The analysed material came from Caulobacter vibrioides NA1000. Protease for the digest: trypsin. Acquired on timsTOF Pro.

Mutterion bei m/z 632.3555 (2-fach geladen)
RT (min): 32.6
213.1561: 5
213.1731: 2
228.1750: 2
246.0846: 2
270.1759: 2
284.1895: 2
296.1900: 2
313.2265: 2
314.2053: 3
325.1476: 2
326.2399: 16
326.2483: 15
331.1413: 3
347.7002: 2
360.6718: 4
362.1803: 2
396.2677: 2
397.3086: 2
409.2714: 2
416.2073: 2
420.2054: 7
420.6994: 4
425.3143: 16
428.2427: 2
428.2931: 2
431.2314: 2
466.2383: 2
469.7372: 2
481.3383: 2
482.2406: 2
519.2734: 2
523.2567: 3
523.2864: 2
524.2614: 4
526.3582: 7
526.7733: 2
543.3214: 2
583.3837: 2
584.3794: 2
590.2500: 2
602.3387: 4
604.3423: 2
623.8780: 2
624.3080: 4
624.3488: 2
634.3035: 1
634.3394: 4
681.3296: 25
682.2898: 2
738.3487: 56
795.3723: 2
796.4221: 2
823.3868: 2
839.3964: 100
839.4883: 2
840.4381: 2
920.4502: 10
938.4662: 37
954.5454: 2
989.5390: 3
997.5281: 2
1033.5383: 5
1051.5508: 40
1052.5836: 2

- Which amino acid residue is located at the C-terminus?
  Arginine [R].

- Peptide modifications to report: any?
  No, none to report.

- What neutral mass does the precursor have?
  Subtract 1.00728 from the m/z and multiply the result by 2: 1262.696 Da.

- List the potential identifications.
  VILVTGGTGSFGR
Match probability: 0.99

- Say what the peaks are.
  839.3964 y9, 738.3487 y8, 1051.5508 y11, 938.4662 y10, 681.3296 y7, 326.2399 b3, 425.3143 b4, 920.4502 y10-H2O, 526.3582 b5, 420.2054 y9^2, 213.1561 b2, 1033.5383 y11-H2O, 624.3080 y6, 360.6718 y8-H2O^2, 523.2567 y5, 314.2053 internal-LVT, 583.3837 b6, 466.2383 y4, 362.1803 y3-NH3, 469.7372 y10^2

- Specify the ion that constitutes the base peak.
  m/z 839.3964 = y9; the last 9 residues (TGGTGSFGR), charge 1+.